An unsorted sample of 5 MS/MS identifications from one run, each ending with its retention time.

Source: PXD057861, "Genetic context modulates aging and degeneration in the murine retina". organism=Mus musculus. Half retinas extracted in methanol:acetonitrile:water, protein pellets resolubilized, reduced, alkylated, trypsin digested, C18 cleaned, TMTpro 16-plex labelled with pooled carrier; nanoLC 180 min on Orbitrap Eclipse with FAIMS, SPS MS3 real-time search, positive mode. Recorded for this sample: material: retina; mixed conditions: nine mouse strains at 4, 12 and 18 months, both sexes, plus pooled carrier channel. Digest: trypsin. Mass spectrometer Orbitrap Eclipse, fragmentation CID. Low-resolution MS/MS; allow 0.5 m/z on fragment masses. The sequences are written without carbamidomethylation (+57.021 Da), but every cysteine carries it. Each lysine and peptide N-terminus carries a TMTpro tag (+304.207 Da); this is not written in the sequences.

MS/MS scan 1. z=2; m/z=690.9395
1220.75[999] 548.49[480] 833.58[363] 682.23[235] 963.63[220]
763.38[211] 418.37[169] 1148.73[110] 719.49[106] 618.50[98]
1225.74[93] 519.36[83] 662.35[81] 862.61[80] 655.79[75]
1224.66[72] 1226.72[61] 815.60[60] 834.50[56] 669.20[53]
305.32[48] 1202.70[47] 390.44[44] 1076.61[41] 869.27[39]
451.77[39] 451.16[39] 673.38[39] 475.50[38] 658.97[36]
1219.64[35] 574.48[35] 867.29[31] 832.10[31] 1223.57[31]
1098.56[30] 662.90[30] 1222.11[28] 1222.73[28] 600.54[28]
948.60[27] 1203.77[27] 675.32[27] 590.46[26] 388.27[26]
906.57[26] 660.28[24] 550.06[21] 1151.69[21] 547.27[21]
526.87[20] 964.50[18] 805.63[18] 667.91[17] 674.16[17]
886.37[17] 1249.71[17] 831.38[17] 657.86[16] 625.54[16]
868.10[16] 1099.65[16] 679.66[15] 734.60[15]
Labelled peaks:
548.49 y2+
662.35 y3+
763.38 y4+
862.61 y5+
963.63 y6+
418.37 b1+
519.36 b2+
618.50 b3+
719.49 b4+
833.58 b5+
600.54 b3-H2O+
815.60 b5-H2O+
390.44 a1+
590.46 a3+
682.23 precursor-H2O++
834.50 b5+ M+1
964.50 y6+ M+1
Potential peptides:
1) LTVTNPK, probability 0.99
RT: 61.3 min

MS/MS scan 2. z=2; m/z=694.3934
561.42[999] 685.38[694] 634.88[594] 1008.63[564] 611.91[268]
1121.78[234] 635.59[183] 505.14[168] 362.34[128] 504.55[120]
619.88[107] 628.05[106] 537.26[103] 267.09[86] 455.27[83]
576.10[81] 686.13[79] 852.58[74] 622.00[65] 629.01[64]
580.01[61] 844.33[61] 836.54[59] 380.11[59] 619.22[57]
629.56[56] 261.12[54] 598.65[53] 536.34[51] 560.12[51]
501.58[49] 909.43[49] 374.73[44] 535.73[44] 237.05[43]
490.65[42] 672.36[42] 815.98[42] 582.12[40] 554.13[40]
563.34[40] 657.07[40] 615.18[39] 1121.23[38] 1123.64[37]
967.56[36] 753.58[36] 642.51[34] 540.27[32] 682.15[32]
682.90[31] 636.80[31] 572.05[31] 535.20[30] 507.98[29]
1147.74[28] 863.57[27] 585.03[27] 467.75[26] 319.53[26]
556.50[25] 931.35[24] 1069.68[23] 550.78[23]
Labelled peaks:
267.09 y2+
536.34 y5+
635.59 y6+
753.58 b4+
852.58 b5+
909.43 b6+
1008.63 b7+
1121.78 b8+
362.34 y3-H2O+
685.38 precursor-H2O++
Potential peptides:
1) FSDVVGVIFT, probability 0.99
RT: 144.8 min

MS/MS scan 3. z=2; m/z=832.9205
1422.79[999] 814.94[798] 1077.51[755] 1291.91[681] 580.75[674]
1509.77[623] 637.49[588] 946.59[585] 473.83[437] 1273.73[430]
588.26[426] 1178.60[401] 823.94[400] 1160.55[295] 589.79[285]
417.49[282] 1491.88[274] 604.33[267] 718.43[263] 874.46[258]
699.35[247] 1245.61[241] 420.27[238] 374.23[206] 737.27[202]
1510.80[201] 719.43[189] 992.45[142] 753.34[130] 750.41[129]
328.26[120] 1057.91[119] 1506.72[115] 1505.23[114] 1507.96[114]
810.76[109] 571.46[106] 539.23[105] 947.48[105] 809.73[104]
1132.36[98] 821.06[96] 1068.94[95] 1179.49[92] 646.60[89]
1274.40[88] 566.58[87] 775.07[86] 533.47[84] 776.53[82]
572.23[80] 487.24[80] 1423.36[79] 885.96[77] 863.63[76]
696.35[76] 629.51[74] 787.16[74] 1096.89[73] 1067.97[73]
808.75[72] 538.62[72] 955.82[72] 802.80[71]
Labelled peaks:
374.23 y3+
487.24 y4+
588.26 y5+
947.48 y8+
1245.61 y11+
420.27 b1+
533.47 b2+
604.33 b3+
718.43 b4+
946.59 b6+
1077.51 b7+
1178.60 b8+
1422.79 b10+
1509.77 b11+
1160.55 b8-H2O+
1273.73 b9-H2O+
823.94 precursor-H2O++
1179.49 b8+ M+1
1510.80 b11+ M+1
Potential peptides:
1) DLANDIMTLMSH, probability 0.99
RT: 130.9 min

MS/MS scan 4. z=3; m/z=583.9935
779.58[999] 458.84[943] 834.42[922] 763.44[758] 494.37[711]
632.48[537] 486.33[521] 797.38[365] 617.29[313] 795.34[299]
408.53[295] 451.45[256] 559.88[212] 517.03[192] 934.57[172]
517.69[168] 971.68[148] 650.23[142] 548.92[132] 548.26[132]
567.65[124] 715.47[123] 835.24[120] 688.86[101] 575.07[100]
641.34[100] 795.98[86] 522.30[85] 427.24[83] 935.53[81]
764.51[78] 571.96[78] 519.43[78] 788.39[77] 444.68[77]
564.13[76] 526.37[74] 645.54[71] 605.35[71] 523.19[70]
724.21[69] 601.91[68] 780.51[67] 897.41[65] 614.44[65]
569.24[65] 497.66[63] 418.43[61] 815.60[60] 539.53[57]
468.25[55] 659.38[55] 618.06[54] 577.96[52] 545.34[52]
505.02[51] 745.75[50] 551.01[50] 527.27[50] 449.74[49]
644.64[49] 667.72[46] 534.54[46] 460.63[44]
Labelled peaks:
763.44 y6+
834.42 y7+
971.68 y8+
486.33 y8++
418.43 b1+
519.43 b2+
779.58 b4+
458.84 b5++
494.37 b6++
617.29 b8++
715.47 b10-H2O++
559.88 y9++ or b7++
632.48 y5+ or b3+
764.51 y6+ M+1
780.51 b4+ M+1
835.24 y7+ M+1
Potential peptides:
1) ITLFHAMDTLQR, probability 0.99
RT: 92.5 min

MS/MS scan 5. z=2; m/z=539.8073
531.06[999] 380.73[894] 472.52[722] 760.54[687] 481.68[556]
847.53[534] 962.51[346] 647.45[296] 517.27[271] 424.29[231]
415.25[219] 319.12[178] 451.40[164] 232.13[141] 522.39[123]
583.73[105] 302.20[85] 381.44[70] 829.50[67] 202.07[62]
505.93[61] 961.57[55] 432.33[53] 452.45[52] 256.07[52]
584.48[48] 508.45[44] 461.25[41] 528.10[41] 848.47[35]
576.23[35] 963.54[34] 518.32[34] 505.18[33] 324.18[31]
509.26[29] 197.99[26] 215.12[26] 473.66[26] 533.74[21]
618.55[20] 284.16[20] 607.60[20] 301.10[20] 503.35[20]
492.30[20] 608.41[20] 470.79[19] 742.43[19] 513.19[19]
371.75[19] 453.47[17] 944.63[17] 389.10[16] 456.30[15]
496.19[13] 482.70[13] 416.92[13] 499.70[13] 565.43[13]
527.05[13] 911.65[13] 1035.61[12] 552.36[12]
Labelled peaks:
232.13 y2+
319.12 y3+
432.33 y4+
503.35 y5+
461.25 b2+
576.23 b3+
647.45 b4+
760.54 b5+
847.53 b6+
961.57 b7+
215.12 y2-NH3+
301.10 y3-H2O+
302.20 y3-NH3+
415.25 y4-NH3+
742.43 b5-H2O+
829.50 b6-H2O+
531.06 precursor-H2O++
848.47 b6+ M+1
Potential peptides:
1) GVDALSNV, probability 0.99
RT: 80.2 min